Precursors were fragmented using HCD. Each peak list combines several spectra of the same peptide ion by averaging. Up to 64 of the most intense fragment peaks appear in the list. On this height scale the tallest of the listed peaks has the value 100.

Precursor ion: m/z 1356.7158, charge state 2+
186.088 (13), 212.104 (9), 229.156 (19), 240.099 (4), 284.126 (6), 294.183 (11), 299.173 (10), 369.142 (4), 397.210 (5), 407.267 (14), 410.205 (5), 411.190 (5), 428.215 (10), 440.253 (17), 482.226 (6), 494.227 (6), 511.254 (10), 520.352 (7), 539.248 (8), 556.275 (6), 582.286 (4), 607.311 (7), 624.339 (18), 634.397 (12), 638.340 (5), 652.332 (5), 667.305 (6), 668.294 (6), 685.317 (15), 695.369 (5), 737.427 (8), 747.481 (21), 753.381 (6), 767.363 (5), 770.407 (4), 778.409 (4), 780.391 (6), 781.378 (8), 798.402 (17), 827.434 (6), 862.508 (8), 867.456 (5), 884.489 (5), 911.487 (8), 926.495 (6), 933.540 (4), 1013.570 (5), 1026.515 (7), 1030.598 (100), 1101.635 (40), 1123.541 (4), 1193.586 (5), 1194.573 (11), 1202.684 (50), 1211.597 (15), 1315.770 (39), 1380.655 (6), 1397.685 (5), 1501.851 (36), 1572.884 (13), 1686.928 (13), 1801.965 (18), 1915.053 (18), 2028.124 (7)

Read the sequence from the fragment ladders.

Neutral mass 2711.417 Da (precursor m/z 1356.7158, 2+).

y ions read from the C-terminal end; the starting point is water plus a proton (19.018):
y2 294.183: +275.165 = a gap that may be F + K (this step gives no order)
y3 407.267: +113.084 = L/I
y4 520.352: +113.085 = L/I
y5 634.397: +114.045 = N
y6 747.481: +113.084 = L/I
y7 862.508: +115.027 = D
y8 933.540: +71.032 = A
y9 1030.598: +97.058 = P
y10 1101.635: +71.037 = A
y11 1202.684: +101.049 = T
y12 1315.770: +113.086 = L/I
y13 1501.851: +186.081 = W
y14 1572.884: +71.033 = A
y15 1686.928: +114.044 = N
y16 1801.965: +115.037 = D
y17 1915.053: +113.088 = L/I
y18 2028.124: +113.071 = L/I
What remains between the final y ion and the whole peptide (MH+)? 684.30 = residues left unassigned

b series, reading in from the N-terminus, initial value a proton (1.007):
b2 186.088: +185.081 = a gap that may be A + N, or G + Q (this step gives no order)
b3 299.173: +113.085 = L/I
b4 428.215: +129.042 = E
b5 556.275: +128.060 = Q
b6 685.317: +129.042 = E
b7 798.402: +113.085 = L/I
b8 911.487: +113.085 = L/I
b9 1026.515: +115.028 = D
b11 1211.597: +185.082 = a gap that may be A + N, or G + Q (this step gives no order)
b12 1397.685: +186.088 = W

That gives [185.081 Da]LEQELLDNAWLTAPADLNLL[275.165 Da]; these steps do not settle the rest. L is written for L/I.

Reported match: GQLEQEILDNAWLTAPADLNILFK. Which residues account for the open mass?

Gap 185.081 -> GQ (185.080)
Gap 275.165 -> FK (275.163)
Its calculated mass is 2711.417 Da, and the precursor gives 2711.417.

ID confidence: 0.99
Peak annotations: 186.088 b2 | 284.126 internal PAD | 294.183 y2 | 299.173 b3 | 397.210 internal PADL | 407.267 y3 | 410.205 b4-H2O | 411.190 b4-NH3 | 428.215 b4 | 511.254 internal PADLN | 520.352 y4 | 539.248 b5-NH3 | 556.275 b5 | 624.339 internal PADLNI | 634.397 y5 | 667.305 b6-H2O | 668.294 b6-NH3 | 685.317 b6 | 747.481 y6 | 770.407 a7 | 780.391 b7-H2O | 781.378 b7-NH3 | 798.402 b7 | 862.508 y7 | 911.487 b8 | 933.540 y8 | 1013.570 y9-NH3 | 1026.515 b9 | 1030.598 y9 | 1101.635 y10 | 1123.541 b10-NH3 | 1193.586 b11-H2O | 1194.573 b11-NH3 | 1202.684 y11 | 1211.597 b11 | 1315.770 y12 | 1380.655 b12-NH3 | 1397.685 b12 | 1501.851 y13 | 1572.884 y14 | 1686.928 y15 | 1801.965 y16 | 1915.053 y17 | 2028.124 y18